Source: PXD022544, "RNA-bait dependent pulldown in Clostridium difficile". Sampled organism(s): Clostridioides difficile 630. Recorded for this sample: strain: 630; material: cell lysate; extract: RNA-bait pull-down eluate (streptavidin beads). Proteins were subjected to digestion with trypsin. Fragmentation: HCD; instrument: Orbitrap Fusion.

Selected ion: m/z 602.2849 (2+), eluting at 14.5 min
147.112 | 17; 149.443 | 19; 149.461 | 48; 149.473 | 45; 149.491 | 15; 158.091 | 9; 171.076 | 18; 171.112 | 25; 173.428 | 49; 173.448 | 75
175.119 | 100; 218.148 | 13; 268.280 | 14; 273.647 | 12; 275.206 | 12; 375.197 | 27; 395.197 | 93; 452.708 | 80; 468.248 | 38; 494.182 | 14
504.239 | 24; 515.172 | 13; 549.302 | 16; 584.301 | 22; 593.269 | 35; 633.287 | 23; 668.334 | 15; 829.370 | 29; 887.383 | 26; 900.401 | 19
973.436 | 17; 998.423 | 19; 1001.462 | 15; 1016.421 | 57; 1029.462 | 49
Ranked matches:
1. AVEDREEAER [0.99]
Modifications: none | Molecular formula: C47H78N16O21 | Calculated monoisotopic mass: 1202.5527 Da | Intensity explained: 54% | Bonds covered: 8 of 9 | Order taken from the database: A1-V2
Assignments:
158.09	y1-17
171.11	b2
175.12	y1
375.20	y3
395.20	y6^2
452.71	y7^2
504.24	y4
593.27	p-18^2
633.29	y5
829.37	b7
887.38	y7-17
900.40	b8
1016.42	y8-17
1029.46	b9